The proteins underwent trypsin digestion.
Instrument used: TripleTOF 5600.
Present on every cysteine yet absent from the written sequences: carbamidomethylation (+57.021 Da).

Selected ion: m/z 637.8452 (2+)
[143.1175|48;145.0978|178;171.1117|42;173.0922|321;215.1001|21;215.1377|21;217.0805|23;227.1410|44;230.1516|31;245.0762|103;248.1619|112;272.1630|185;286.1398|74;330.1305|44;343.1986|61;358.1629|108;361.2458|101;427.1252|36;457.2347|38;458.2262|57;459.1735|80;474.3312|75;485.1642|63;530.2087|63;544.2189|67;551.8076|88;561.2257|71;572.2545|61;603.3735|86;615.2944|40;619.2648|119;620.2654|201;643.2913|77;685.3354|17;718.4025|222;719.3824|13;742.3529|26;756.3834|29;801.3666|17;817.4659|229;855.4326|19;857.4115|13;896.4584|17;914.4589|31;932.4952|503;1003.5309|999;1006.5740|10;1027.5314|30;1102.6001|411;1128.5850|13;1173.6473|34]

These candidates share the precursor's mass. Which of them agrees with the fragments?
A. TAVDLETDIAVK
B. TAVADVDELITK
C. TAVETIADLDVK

B; TAVADVDELITK. Count the b and y ions that match: 7 for A, 19 for B and 7 for C.

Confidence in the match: 0.99
Fragment assignments:
- y9, 1003.5309
- y8, 932.4952
- y10, 1102.6001
- b2, 173.0922
- y7, 817.4659
- y6, 718.4025
- b3, 272.1630
- a2, 145.0978
- y2, 248.1619
- internal DEL, 358.1629
- internal DE, 245.0762
- y3, 361.2458
- y10^2+, 551.8076
- y5, 603.3735
- internal DVDE, 459.1735
- y4, 474.3312
- internal VAD, 286.1398
- b4, 343.1986
- b5, 458.2262
- internal AV-28, 143.1175
- internal DVD, 330.1305
- internal AV, 171.1117
- internal VDEL, 457.2347
- y11, 1173.6473
- y2-18, 230.1516
- b9, 914.4589
- b10, 1027.5314
- internal DE-28, 217.0805
- internal IT, 215.1377
- b8, 801.3666
- b11, 1128.5850